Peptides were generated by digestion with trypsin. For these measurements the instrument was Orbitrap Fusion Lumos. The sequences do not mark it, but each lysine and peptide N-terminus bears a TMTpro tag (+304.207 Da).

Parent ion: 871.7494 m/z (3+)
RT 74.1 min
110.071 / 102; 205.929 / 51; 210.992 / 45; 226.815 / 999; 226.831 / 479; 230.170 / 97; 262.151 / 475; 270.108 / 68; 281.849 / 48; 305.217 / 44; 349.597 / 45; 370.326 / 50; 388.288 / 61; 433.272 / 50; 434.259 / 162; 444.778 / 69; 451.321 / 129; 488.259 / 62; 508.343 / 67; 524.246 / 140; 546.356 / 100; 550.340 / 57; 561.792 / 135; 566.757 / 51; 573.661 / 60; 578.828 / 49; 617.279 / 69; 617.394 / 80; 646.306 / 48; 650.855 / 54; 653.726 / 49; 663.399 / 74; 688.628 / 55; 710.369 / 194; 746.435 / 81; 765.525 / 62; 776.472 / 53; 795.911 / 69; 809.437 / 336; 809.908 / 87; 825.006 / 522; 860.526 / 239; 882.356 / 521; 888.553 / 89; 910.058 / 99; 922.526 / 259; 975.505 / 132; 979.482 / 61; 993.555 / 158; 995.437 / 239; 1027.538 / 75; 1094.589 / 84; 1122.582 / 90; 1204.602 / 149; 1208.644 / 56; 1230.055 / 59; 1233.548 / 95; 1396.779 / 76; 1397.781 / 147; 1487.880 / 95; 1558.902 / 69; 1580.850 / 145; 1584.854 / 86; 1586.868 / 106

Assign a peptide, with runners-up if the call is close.
T[Formyl]FEVLATNGDTHLGGEDFDSR (90%)

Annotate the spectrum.
y8 at 882.356 | y2 at 262.151 | b4 at 809.437 | b5 at 922.526 | y9 at 995.437 | b3 at 710.369 | b1 at 434.259 | b6 at 993.555 | y4 at 524.246 | immonium H at 110.071 | y11 at 1233.548 | b12^2+ at 809.908 | b7 at 1094.589 | y11^2+ at 617.279 | b16-NH3^2+ at 979.482 | b8 at 1208.644 | y10^2+ at 566.757 | whole tag at 305.217

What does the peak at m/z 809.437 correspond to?
The identity of the m/z 809.437 peak is b4: the first 4 residues (TFEV), charge 1+.

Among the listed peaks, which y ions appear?
y2, y4, y8, y9, y10 and y11.